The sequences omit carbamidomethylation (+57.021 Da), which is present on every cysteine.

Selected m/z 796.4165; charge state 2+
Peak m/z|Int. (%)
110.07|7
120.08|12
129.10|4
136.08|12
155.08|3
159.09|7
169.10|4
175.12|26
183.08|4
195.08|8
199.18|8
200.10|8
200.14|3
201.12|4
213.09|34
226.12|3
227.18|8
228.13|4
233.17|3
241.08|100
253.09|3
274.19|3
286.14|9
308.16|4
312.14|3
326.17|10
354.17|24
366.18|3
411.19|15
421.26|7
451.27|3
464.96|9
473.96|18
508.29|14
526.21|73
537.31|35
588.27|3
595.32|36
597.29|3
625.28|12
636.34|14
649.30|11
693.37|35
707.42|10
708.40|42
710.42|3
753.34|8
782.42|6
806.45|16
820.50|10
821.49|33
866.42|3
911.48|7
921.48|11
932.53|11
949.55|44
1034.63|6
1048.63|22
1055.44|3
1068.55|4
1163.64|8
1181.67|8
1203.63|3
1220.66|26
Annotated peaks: 175.12 is y1+ +R, 274.19 is y2+ +V, 421.26 is y3+ +F, 508.29 is y4+ +S, 595.32 is y5+ +S, 708.40 is y6+ +L, 821.49 is y7+ +I, 949.55 is y8+ +Q, 1163.64 is y10+ +DV, 1220.66 is y11+ +G, 932.53 is y8-NH3+, 1203.63 is y11-NH3+, 241.08 is b2-H2O+, 354.17 is b3-H2O+, 411.19 is b4-H2O+, 526.21 is b5-H2O+, 625.28 is b6-H2O+, 753.34 is b7-H2O+, 866.42 is b8-H2O+, 199.18 is int. IL-CO, 200.14 is int. VQ-CO, 201.12 is int. LS, 227.18 is int. IL, 228.13 is int. VQ, 286.14 is int. DIG, 120.08 is F immonium
First choice: (+42.01)-TDIGDVQILSSFVR
Probability correct: 99%
Not ruled out: none close
PTMs: acetylation on the N-terminus
Chemical formula: C70H114N18O24
Protein's organism: Homo sapiens

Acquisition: Origin (species): Homo sapiens. Digestion was done with trypsin. Precursor fragmentation: HCD.